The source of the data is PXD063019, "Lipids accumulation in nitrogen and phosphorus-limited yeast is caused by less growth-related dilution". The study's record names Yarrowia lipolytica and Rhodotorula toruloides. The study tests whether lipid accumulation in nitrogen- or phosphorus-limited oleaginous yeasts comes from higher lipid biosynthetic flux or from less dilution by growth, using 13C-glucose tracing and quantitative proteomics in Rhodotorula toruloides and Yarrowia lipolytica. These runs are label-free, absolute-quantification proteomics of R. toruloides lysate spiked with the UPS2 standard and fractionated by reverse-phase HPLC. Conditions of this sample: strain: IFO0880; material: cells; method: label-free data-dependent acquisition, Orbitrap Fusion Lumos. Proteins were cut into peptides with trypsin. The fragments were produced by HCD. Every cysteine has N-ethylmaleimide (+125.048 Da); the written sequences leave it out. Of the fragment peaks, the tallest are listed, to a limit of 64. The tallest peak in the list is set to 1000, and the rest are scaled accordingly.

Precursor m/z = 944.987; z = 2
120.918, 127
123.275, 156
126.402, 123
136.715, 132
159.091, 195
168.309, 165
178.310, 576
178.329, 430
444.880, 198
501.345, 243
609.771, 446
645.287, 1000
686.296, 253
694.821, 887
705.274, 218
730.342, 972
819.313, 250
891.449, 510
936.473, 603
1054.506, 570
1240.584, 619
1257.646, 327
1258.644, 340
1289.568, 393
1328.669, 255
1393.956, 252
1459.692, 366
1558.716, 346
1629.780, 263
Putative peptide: CQGGPHNNTIAAVAVALK, probability 0.85
Chemical formula: C81H133N25O25S | Bonds covered: 8 of 17 | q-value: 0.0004
Ion assignments: 501.345 -> y5, 705.274 -> b6, 819.313 -> b7 +N, 609.771 -> b11^2, 1289.568 -> b12 +A, 645.287 -> b12^2, 694.821 -> b13^2 +V, 1459.692 -> b14 +A, 730.342 -> b14^2, 1558.716 -> b15 +V, 1629.780 -> b16 +A, 686.296 -> b13-17^2, 936.473 -> p-17^2